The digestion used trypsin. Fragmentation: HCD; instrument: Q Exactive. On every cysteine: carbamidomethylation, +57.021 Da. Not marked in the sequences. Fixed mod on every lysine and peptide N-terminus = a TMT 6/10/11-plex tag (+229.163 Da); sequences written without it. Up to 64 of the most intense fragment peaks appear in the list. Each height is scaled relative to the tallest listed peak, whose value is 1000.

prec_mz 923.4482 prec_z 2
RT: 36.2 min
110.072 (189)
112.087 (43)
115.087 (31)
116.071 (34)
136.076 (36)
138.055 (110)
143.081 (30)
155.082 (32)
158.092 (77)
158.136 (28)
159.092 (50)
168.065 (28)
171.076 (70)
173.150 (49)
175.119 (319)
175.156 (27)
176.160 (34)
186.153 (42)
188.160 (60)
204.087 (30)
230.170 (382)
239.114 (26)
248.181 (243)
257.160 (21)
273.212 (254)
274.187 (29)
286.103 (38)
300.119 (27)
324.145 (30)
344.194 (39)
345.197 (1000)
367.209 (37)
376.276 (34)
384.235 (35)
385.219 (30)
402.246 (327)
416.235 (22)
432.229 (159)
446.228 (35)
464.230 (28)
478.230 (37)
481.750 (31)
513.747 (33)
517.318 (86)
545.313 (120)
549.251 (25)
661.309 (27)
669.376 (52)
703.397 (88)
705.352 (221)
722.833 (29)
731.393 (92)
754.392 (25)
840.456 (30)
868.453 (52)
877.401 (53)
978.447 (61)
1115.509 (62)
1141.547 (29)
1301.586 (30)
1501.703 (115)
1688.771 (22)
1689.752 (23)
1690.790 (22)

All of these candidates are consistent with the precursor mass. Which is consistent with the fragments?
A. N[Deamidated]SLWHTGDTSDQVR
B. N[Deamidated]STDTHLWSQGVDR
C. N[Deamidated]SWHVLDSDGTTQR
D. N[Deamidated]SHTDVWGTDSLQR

Option A: N[Deamidated]SLWHTGDTSDQVR.

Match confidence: near certain, 99%
Peak assignments:
y1: 175.12
y2: 274.19
y3: 402.25
y6: 705.35
y8: 877.40
y9: 978.45
y10: 1115.51
y11: 1301.59
y13: 1501.70
b1: 345.20
b2: 432.23
b3: 545.31
b4: 731.39
b5: 868.45
b8: 1141.55
b11^2+: 722.83
y1-NH3: 158.09
y2-NH3: 257.16
y3-H2O: 384.24
y3-NH3: 385.22
y10-H2O^2+: 549.25
a3: 517.32
a4: 703.40
a5: 840.46
internal-HT: 239.11
internal-WH: 324.15
immonium H: 110.07
immonium R-NH3: 112.09
immonium W: 159.09
whole tag: 230.17